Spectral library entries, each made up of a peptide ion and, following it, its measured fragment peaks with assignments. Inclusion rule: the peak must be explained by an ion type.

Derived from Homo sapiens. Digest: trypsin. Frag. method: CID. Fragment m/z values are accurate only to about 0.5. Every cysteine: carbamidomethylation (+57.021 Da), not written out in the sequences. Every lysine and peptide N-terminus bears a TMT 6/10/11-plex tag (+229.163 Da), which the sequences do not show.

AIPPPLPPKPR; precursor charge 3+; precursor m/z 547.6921
(936.56, 16) [y6]
(824.58, 15) [y5 13C]
(823.58, 41) [y5]
(819.59, 12) [b6 13C]
(818.46, 18) [b6]
(614.58, 100) [y9^2+]
(517.44, 25) [y7^2+]
(497.83, 29) [b8-H2O^2+]
(414.33, 65) [b2]
(412.42, 44) [y5^2+]
(256.47, 36) [b3^2+]
Conf.: 0.99

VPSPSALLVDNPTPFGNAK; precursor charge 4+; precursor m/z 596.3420
(881.55, 19) [b7]
(768.54, 16) [b6]
(751.53, 41) [y12^2+]
(695.02, 89) [y11^2+]
(662.16, 23) [b11^2+]
(645.52, 74) [y10^2+]
(561.26, 33) [y3]
(547.61, 100) [b9^2+]
(447.35, 20) [y2]
(376.32, 80) [y1]
Conf.: 0.99

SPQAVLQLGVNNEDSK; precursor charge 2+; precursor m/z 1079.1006
(1842.11, 18) [y15 13C]
(1841.09, 27) [y15]
(1695.97, 27) [b14 13C]
(1695.01, 58) [b14]
(1617.01, 7) [y13 13C]
(1616.00, 13) [y13]
(1580.01, 11) [b13]
(1545.95, 10) [y12 13C]
(1544.91, 19) [y12]
(1446.89, 34) [y11 13C]
(1445.84, 72) [y11]
(1336.94, 14) [b11]
(1333.75, 12) [y10 13C]
(1332.78, 29) [y10]
(1316.79, 18) [y10-NH3 13C]
(1315.76, 39) [y10-NH3]
(1223.73, 12) [b10 13C]
(1222.80, 26) [b10]
(1205.70, 21) [y9 13C]
(1204.69, 72) [y9]
(1124.69, 9) [b9 13C]
(1123.71, 16) [b9]
(1092.61, 29) [y8 13C]
(1091.58, 100) [y8]
(1069.97, 30) [parent-H2O^2+]
(1067.68, 10) [b8 13C]
(1066.68, 45) [b8]
(1038.75, 7) [a8]
(1035.59, 6) [y7 13C]
(1034.58, 18) [y7]
(954.58, 16) [b7 13C]
(953.61, 76) [b7]
(935.47, 56) [y6]
(921.15, 39) [y15^2+]
(918.52, 10) [y6-NH3]
(826.47, 11) [b6 13C]
(825.52, 53) [b6]
(821.52, 15) [y5]
(797.54, 6) [a6]
(712.41, 59) [b5]
(707.47, 9) [y4]
(684.47, 14) [a5]
(614.46, 6) [b4 13C]
(613.37, 33) [b4]
(585.40, 9) [a4]
(578.31, 12) [y3]
(542.28, 16) [b3]
(464.31, 6) [y2 13C]
(463.36, 61) [y2]
Conf.: 0.99

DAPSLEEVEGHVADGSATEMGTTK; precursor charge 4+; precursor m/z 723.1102
(1127.94, 17) [b20^2+]
(1062.77, 100) [b19^2+]
(998.15, 18) [b18^2+]
(947.66, 38) [b17^2+]
(912.17, 39) [b16^2+]
(868.39, 15) [b15^2+]
(840.04, 51) [b14^2+]
(782.45, 40) [b13^2+]
(748.45, 25) [y5-H2O]
(747.07, 15) [b12^2+]
(635.50, 21) [y4]
(617.41, 53) [y4-H2O]
(578.34, 14) [y3]
(477.35, 26) [y2]
(376.48, 51) [y1]
Conf.: 0.99